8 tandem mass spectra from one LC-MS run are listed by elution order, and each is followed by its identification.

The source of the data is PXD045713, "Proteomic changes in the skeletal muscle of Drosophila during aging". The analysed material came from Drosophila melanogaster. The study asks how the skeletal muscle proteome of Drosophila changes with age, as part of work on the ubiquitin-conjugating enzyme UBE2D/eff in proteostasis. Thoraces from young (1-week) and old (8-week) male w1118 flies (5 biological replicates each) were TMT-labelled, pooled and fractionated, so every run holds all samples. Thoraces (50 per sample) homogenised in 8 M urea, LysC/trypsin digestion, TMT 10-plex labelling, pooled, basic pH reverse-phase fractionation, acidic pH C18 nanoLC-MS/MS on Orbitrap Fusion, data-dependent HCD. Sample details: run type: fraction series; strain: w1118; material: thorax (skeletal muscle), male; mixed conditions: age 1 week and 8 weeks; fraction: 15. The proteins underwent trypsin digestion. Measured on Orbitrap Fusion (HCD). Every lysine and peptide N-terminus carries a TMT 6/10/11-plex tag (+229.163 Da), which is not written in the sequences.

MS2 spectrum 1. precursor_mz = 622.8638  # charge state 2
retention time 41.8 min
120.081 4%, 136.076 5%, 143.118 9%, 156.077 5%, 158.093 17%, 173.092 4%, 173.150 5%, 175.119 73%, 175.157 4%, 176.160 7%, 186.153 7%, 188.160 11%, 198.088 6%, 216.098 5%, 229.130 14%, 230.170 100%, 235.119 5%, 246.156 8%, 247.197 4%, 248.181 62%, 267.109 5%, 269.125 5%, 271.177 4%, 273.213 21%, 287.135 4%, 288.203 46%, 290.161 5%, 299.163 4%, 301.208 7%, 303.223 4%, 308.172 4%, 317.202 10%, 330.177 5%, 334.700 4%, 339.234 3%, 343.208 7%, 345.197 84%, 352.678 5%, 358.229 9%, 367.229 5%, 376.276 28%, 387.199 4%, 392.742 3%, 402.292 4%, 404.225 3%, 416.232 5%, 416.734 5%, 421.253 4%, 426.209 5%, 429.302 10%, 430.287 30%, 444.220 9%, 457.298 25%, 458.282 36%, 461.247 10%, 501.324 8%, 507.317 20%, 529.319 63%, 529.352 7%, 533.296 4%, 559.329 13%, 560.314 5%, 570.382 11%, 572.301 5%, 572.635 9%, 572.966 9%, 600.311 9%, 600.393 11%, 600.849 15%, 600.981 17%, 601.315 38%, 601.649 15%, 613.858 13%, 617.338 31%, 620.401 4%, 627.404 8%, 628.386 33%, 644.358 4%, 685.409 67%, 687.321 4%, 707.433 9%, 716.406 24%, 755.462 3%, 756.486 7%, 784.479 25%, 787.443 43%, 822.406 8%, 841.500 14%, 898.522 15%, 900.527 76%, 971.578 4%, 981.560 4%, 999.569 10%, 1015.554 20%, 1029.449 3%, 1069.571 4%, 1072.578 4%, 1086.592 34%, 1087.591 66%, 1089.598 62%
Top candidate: DIAVGVGGTAR (99%)
Mods: only the fixed ones; Chemical formula: C50[13C]4H94N15[15N]O17; Calculated mass: 1243.7087 Da; Precursor error: +3.5 ppm; Cleavages seen: 10 of 10; Neutral mass: 1243.713 Da
Marked peaks:
158.093,y1-NH3
173.092,TA internal
175.119,y1
198.088,GGT-H2O internal
216.098,GGT internal
229.130,y2-NH3
230.170,intact tag
246.156,y2
287.135,GGTA internal
317.202,a1
330.177,y3-NH3
345.197,b1
387.199,y4-NH3
404.225,y4
430.287,a2
444.220,y5-NH3
458.282,b2
461.247,y5
501.324,a3
529.319,b3
560.314,y6
600.311,y7-NH3
600.393,a4
613.858,prec-H2O++
617.338,y7
628.386,b4
685.409,b5
716.406,y8
756.486,a6
784.479,b6
787.443,y9
841.500,b7
898.522,b8
900.527,y10
971.578,a9
981.560,b9-H2O
999.569,b9

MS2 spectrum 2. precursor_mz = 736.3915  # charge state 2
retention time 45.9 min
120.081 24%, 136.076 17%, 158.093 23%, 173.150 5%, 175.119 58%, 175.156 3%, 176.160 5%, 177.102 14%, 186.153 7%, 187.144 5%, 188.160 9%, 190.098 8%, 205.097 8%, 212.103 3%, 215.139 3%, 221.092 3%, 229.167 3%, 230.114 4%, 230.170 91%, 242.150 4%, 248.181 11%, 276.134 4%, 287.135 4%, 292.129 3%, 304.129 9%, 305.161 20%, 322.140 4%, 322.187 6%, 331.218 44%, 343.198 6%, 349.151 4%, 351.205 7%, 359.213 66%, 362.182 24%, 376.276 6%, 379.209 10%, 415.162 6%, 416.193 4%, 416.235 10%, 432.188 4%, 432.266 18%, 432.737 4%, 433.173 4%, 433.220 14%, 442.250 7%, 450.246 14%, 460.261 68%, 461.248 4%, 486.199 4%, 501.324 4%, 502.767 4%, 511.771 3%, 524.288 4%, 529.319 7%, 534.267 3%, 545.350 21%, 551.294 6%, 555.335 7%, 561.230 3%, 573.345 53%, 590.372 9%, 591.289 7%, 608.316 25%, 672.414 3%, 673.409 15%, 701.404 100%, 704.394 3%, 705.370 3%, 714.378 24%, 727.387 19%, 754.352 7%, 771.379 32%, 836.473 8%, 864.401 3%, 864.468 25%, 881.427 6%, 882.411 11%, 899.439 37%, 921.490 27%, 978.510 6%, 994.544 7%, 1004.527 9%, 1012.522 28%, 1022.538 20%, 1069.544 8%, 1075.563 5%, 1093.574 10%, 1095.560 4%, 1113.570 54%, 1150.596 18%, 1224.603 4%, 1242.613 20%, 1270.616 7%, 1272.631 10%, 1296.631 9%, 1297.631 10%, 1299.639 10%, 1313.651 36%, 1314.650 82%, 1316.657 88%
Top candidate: ETIQYGTAGFR (99%)
Mods: only the fixed ones; Chemical formula: C63[13C]4H103N16[15N]O20; Calculated mass: 1470.7670 Da; Precursor error: +1.0 ppm; Cleavages seen: 10 of 10; Source protein: Phosphoacetylglucosamine mutase (nst, Q9VTZ4); Location: 22-32; Neutral mass: 1470.768 Da
Marked peaks:
120.081,immonium F
136.076,immonium Y
158.093,y1-NH3
175.119,y1
177.102,GF-CO internal
187.144,TI-CO internal
205.097,GF internal
212.103,GTA-H2O internal
215.139,TI internal
221.092,YG internal
230.114,GTA internal
230.170,intact tag
242.150,IQ internal
276.134,AGF internal
287.135,GTAG internal
292.129,QY internal
304.129,YGT-H2O internal
305.161,y2-NH3
322.140,YGT internal
322.187,y2
331.218,a1
343.198,TIQ internal
349.151,QYG internal
359.213,b1
362.182,y3-NH3
379.209,y3
432.266,a2
433.220,y4-NH3
442.250,b2-H2O
450.246,y4
460.261,b2
534.267,y5-NH3
545.350,a3
551.294,y5
555.335,b3-H2O
573.345,b3
591.289,y6-NH3
608.316,y6
673.409,a4
701.404,b4
727.387,prec-H2O++
754.352,y7-NH3
771.379,y7
836.473,a5
864.468,b5
881.427,y8-H2O
882.411,y8-NH3
899.439,y8
921.490,b6
994.544,a7
1004.527,b7-H2O
1012.522,y9
1022.538,b7
1075.563,b8-H2O
1093.574,b8
1095.560,y10-H2O
1113.570,y10
1150.596,b9

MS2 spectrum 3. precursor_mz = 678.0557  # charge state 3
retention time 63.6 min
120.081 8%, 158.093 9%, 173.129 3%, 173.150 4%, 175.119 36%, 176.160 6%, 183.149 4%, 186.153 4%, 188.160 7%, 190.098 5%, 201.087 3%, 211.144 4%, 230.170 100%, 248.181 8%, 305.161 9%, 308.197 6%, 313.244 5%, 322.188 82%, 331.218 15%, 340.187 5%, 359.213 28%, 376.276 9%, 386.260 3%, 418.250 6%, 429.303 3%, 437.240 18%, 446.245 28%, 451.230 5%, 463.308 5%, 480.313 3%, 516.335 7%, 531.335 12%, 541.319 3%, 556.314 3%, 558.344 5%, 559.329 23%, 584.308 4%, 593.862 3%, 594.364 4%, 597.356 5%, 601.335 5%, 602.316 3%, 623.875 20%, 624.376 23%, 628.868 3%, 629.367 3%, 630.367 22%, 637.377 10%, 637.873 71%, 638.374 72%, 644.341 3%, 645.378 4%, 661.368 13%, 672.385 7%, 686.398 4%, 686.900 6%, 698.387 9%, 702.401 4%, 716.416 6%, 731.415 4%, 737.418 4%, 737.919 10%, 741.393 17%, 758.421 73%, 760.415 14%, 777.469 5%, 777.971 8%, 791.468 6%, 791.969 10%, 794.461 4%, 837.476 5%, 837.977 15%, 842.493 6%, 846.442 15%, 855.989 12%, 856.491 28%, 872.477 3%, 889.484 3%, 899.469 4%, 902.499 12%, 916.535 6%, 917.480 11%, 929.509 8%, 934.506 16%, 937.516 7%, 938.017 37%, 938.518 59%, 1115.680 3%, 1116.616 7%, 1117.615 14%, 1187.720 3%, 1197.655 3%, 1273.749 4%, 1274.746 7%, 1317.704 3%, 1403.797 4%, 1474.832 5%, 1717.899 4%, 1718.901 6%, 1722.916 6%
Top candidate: ESIAESAKPPIEFR (99%)
Mods: only the fixed ones; Chemical formula: C86[13C]8H152N20[15N]2O27; Calculated mass: 2031.1406 Da; Precursor error: +2.3 ppm; Cleavages seen: 12 of 13; Source protein: Microtubule-associated protein futsch (futsch, Q9W596); Location: 1694-1707; Neutral mass: 2031.145 Da
Marked peaks:
120.081,immonium F
158.093,y1-NH3
175.119,y1
183.149,PI-CO internal
201.087,AE internal
211.144,PI internal
230.170,intact tag
305.161,y2-NH3
308.197,PPI internal
322.188,y2
331.218,a1
340.187,PIE internal
359.213,b1
418.250,a2
429.303,AK internal
437.240,PPIE internal
446.245,b2
451.230,y3
516.335,SAK internal
531.335,a3
541.319,b3-H2O
558.344,y7++
559.329,b3
584.308,PPIEF internal
593.862,y8++
594.364,y8++ 13C
628.868,b8-H2O++
629.367,b8-H2O++ 13C
630.367,b4
637.377,y9++
637.873,b8++
638.374,b8++ 13C
644.341,y5-NH3
645.378,ESAK internal
661.368,y5
672.385,prec-NH3+++
686.398,b9++
686.900,b9++ 13C
737.418,y11++
741.393,b5-H2O
758.421,y6
791.468,b11++
791.969,b11++ 13C
837.476,y13++
846.442,b6
855.989,b12++
889.484,a7
899.469,b7-H2O
917.480,b7
1115.680,y7
1273.749,y9
1274.746,b8

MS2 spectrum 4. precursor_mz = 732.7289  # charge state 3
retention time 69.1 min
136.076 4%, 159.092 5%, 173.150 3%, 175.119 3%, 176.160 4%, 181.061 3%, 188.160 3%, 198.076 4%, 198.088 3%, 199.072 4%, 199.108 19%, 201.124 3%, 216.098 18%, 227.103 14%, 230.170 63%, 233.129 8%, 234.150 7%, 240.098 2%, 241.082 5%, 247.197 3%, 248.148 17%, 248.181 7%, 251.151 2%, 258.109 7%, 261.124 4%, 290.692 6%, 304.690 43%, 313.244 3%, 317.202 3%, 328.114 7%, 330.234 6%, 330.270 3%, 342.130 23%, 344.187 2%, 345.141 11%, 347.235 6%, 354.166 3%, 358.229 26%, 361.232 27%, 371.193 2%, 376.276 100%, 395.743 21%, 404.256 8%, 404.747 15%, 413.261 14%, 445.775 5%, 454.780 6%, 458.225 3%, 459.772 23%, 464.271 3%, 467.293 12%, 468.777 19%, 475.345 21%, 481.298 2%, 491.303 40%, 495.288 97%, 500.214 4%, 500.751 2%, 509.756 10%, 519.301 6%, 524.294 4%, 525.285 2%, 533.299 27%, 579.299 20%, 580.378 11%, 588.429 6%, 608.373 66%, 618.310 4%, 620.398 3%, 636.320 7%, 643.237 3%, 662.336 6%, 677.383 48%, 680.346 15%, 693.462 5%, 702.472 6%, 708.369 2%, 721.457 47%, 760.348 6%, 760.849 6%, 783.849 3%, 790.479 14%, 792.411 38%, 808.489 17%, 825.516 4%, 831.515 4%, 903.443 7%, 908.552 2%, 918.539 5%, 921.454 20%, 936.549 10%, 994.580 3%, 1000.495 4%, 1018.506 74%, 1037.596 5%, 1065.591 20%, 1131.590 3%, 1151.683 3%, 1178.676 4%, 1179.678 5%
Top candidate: QHLLSQELPEDWDK (99%)
Mods: only the fixed ones; Chemical formula: C93[13C]8H156N22[15N]2O30; Calculated mass: 2195.1628 Da; Precursor error: +0.9 ppm; Cleavages seen: 13 of 13; Source protein: Protein disulfide-isomerase (Pdi, P54399); Location: 353-366; Neutral mass: 2195.165 Da
Marked peaks:
159.092,immonium W
198.088,SQ-H2O internal
199.108,PE-CO internal
201.124,LS internal
216.098,SQ internal
227.103,PE internal
230.170,intact tag
240.098,QE-H2O internal
248.148,b2++
251.151,HL internal
258.109,QE internal
304.690,b3++
330.234,a1
342.130,PED internal
345.141,SQE internal
358.229,b1
361.232,b4++
371.193,QEL internal
376.276,y1
395.743,b5-H2O++
404.747,b5++
458.225,LSQE internal
459.772,b6-H2O++
467.293,a2
468.777,b6++
491.303,y2
495.288,b2
500.751,y6-H2O++
509.756,y6++
524.294,b7-H2O++
533.299,b7++
580.378,a3
608.373,b3
643.237,PEDWD internal
677.383,y3
693.462,a4
721.457,b4
790.479,b5-H2O
792.411,y4
808.489,b5
903.443,y5-H2O
908.552,a6
918.539,b6-H2O
921.454,y5
936.549,b6
1000.495,y6-H2O
1018.506,y6
1037.596,a7
1065.591,b7
1131.590,y7
1178.676,b8
1179.678,b8 13C

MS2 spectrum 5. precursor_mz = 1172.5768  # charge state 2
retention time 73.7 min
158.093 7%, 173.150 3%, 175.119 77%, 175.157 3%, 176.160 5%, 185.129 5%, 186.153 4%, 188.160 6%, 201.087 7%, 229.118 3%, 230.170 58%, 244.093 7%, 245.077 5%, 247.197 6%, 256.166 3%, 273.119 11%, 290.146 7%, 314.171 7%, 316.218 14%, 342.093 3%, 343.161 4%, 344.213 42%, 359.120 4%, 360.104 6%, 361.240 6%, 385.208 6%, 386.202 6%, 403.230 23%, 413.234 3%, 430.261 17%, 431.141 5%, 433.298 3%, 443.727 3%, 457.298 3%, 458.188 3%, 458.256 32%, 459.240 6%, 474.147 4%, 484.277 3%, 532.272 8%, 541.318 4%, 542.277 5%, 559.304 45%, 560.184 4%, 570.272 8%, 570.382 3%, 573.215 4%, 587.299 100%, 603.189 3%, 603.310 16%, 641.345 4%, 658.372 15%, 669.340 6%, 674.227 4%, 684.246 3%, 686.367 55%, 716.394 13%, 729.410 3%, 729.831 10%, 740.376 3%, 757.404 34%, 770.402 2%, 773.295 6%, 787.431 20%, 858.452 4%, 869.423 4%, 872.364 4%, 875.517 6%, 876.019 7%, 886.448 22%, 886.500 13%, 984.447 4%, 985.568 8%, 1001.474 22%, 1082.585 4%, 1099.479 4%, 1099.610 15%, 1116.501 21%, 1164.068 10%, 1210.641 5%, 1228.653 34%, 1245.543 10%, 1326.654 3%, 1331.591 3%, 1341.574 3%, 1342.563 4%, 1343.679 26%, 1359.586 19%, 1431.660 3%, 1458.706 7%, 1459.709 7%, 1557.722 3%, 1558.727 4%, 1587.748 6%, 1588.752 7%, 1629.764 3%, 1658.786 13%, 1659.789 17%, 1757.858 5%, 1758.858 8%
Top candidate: NNEVAEDDENVVALAEIDR (99%)
Mods: only the fixed ones; Chemical formula: C94[13C]4H159N26[15N]O39; Calculated mass: 2343.1393 Da; Precursor error: -0.1 ppm; Cleavages seen: 18 of 18; Source protein: Protein DEK (Dek, Q8T0D3); Location: 214-232; Neutral mass: 2343.139 Da
Marked peaks:
158.093,y1-NH3
175.119,y1
185.129,AL internal
201.087,AE internal
229.118,EV internal
230.170,intact tag
244.093,NE internal
245.077,ED internal
256.166,ALA internal
273.119,y2-NH3
290.146,y2
314.171,LAE internal
316.218,a1
342.093,EDD-H2O internal
343.161,NEV internal
344.213,b1
359.120,DEN internal
360.104,EDD internal
385.208,ALAE internal
386.202,y3-NH3
403.230,y3
430.261,a2
431.141,AEDD internal
458.188,DENV internal
458.256,b2
474.147,DDEN internal
532.272,y4
559.304,a3
570.272,b3-NH3
587.299,b3
603.310,y5
658.372,a4
669.340,b4-NH3
686.367,b4
716.394,y6
729.410,a5
740.376,b5-NH3
757.404,b5
770.402,y7-NH3
787.431,y7
858.452,a6
869.423,b6-NH3
886.448,b6
886.500,y8
984.447,b7-NH3
985.568,y9
1001.474,b7
1082.585,y10-NH3
1099.479,b8-NH3
1099.610,y10
1116.501,b8
1164.068,prec-NH3++
1210.641,y11-H2O
1228.653,y11
1245.543,b9
1326.654,y12-NH3
1331.591,a10
1341.574,b10-H2O
1342.563,b10-NH3
1343.679,y12
1359.586,b10
1458.706,y13
1459.709,y13 13C
1557.722,b12
1558.727,b12 13C
1587.748,y14
1588.752,y14 13C
1658.786,y15
1659.789,y15 13C
1757.858,y16
1758.858,y16 13C

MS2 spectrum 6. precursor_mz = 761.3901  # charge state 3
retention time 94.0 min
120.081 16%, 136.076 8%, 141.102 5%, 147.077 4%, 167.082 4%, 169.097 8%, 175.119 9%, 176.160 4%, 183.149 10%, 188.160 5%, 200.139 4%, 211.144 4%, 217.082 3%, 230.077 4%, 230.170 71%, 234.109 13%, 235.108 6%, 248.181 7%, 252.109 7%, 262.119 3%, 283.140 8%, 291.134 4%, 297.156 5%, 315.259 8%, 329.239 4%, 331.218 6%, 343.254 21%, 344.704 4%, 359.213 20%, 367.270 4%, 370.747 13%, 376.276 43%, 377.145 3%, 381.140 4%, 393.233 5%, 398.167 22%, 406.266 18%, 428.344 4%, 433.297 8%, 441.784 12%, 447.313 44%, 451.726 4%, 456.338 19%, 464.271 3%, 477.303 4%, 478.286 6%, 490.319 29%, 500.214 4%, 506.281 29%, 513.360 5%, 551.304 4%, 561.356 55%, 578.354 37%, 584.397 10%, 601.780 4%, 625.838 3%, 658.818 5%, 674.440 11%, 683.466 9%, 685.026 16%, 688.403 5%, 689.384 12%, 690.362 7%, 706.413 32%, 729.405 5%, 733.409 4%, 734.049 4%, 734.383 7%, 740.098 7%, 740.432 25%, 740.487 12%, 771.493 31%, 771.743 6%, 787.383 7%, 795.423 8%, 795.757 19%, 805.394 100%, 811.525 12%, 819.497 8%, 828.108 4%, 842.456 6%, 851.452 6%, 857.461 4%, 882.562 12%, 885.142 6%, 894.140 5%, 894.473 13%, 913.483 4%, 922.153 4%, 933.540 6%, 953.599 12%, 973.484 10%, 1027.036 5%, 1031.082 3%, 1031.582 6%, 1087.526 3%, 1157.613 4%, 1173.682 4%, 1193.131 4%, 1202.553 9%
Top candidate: EFPSDPANDFNIQMAK (99%)
Mods: only the fixed ones; Chemical formula: C96[13C]8H158N22[15N]2O31S; Calculated mass: 2281.1455 Da; Precursor error: +1.3 ppm; Cleavages seen: 13 of 15; Source protein: Ubiquitin carboxyl-terminal hydrolase (Usp5, Q9VZU7); Location: 371-386; Neutral mass: 2281.148 Da
Marked peaks:
120.081,immonium F
230.170,intact tag
283.140,PAN internal
331.218,a1
359.213,b1
376.276,y1
377.145,NDF internal
398.167,DPAN internal
447.313,y2
478.286,a2
506.281,b2
578.354,y3
688.403,y4-H2O
689.384,y4-NH3
690.362,b4
706.413,y4
787.383,b5-H2O
805.394,b5
819.497,y5
933.540,y6
973.484,b7
1087.526,b8
1202.553,b9

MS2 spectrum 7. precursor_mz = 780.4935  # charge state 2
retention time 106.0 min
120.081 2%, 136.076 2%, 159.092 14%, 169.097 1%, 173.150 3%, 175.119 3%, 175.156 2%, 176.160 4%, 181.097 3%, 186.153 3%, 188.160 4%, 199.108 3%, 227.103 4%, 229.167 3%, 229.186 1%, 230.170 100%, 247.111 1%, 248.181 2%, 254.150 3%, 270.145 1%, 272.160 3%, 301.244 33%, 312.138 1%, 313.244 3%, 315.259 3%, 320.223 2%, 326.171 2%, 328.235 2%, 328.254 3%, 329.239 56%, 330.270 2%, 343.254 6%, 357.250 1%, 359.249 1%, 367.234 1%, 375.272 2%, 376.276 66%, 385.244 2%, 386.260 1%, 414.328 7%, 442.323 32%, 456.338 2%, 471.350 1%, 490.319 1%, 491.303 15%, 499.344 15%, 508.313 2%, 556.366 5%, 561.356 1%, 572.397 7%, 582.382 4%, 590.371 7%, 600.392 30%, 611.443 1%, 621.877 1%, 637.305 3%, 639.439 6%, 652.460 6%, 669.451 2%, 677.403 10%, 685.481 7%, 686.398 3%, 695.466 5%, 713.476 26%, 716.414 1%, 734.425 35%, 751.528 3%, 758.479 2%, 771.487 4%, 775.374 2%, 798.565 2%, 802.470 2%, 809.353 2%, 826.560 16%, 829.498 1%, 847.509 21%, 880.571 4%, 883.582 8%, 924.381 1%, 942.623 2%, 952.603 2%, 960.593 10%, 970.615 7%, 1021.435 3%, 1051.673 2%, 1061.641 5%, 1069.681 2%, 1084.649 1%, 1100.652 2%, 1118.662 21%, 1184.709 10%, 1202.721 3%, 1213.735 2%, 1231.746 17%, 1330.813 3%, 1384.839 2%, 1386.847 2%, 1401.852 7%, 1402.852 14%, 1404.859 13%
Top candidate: VIGTLLGSVDK (99%)
Mods: only the fixed ones; Chemical formula: C65[13C]8H128N14[15N]2O20; Calculated mass: 1558.9700 Da; Precursor error: +1.6 ppm; Cleavages seen: 10 of 10; Source protein: Eukaryotic translation initiation factor 3 subunit F-1 (eIF3f1, Q9VN50); Location: 32-42; Neutral mass: 1558.972 Da
Marked peaks:
230.170,intact tag
254.150,IGT-H2O internal
272.160,IGT internal
301.244,a1
329.239,b1
359.249,y1-NH3
376.276,y1
385.244,IGTL internal
414.328,a2
442.323,b2
471.350,a3
491.303,y2
499.344,b3
572.397,a4
582.382,b4-H2O
590.371,y3
600.392,b4
677.403,y4
685.481,a5
695.466,b5-H2O
713.476,b5
716.414,y5-H2O
734.425,y5
771.487,prec-H2O++
798.565,a6
826.560,b6
829.498,y6-H2O
847.509,y6
883.582,b7
942.623,a8
952.603,b8-H2O
960.593,y7
970.615,b8
1051.673,b9-H2O
1061.641,y8
1069.681,b9
1100.652,y9-H2O
1118.662,y9
1184.709,b10
1213.735,y10-H2O
1231.746,y10

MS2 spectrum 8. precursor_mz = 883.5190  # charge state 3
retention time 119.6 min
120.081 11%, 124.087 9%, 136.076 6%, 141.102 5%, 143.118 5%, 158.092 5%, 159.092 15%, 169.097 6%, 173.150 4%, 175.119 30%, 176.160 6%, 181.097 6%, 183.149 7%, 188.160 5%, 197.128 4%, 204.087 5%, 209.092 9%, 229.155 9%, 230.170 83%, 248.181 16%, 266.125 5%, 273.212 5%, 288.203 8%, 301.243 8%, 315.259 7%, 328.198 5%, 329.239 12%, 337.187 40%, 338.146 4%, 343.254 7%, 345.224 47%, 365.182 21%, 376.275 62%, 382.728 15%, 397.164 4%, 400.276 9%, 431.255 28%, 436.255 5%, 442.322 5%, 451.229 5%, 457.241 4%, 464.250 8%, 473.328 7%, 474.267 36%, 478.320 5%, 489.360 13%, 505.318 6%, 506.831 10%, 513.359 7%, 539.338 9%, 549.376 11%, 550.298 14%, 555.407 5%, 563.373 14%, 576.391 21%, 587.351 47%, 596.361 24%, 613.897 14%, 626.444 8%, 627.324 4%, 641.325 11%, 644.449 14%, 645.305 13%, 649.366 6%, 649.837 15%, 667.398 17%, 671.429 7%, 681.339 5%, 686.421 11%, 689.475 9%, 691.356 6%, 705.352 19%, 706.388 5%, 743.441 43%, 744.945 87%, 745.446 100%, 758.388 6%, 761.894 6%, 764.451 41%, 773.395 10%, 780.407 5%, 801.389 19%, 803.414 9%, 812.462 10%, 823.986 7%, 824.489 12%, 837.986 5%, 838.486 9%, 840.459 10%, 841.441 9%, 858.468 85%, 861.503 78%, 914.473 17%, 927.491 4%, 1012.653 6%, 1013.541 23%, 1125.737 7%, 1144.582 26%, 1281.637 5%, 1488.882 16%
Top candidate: GKPLTGITFDWIPPAGYK (99%)
Mods: only the fixed ones; Chemical formula: C119[13C]12H201N24[15N]3O30; Calculated mass: 2647.5346 Da; Precursor error: +0.2 ppm; Cleavages seen: 13 of 17; Source protein: Defense protein l(2)34Fc (l(2)34Fc, Q9V3Y3); Location: 114-131; Neutral mass: 2647.535 Da
Marked peaks:
120.081,immonium F
136.076,immonium Y
159.092,immonium W
230.170,intact tag
376.275,y1
382.728,y5++
431.255,y6++
478.320,b5++
506.831,b6++
539.338,y2
563.373,b7++
596.361,y3
613.897,b8++
626.444,b2-H2O
644.449,b2
667.398,y4
744.945,b10++
745.446,b10++ 13C
764.451,y5
837.986,b11++
838.486,b11++ 13C
861.503,y6
1012.653,b6
1125.737,b7
1488.882,b10